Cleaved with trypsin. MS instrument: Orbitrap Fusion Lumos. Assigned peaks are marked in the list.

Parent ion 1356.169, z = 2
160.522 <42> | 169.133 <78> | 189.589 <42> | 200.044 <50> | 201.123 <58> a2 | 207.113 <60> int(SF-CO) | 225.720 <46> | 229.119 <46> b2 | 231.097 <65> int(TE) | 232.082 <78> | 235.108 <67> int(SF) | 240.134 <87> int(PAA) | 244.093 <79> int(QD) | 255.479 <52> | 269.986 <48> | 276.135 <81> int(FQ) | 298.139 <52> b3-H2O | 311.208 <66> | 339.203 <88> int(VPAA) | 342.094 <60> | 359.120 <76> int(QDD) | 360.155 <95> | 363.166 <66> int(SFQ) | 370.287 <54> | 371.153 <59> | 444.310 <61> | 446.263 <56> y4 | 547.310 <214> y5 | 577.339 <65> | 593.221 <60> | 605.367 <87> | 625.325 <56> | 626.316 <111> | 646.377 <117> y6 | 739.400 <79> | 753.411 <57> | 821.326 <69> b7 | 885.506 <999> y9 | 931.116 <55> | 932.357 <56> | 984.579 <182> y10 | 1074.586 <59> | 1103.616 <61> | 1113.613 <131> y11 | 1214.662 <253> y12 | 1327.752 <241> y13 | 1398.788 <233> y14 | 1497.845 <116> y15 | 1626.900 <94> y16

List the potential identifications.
{"EVSFQDDYTEVALTEVPAAVTDALK": "99%"}

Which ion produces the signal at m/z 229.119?
Peak m/z 229.119 -> b2: the first 2 residues (EV), charge 1+.